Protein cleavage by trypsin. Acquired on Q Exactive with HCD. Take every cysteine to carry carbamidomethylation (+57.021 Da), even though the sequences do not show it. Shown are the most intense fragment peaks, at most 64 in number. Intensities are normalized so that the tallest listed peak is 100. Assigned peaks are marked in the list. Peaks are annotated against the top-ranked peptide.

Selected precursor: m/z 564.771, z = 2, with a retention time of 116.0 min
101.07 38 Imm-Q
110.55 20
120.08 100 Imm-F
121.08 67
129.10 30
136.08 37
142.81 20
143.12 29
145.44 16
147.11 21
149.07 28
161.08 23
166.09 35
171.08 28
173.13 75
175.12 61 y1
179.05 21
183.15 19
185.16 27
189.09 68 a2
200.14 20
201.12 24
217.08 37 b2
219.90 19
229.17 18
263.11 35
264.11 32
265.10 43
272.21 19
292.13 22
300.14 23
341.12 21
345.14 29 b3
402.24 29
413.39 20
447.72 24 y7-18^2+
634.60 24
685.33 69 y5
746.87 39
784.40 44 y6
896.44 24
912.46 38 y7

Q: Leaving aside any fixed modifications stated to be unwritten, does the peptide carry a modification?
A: Negative.

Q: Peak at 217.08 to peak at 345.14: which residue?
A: It works out to 128.06, which fits glutamine (Q) (residue mass 128.06).

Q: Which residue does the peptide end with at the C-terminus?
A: Arginine, symbol R.

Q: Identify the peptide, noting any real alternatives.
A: SEQVESFFR
Chance of being right: 98%
Could also be: nothing close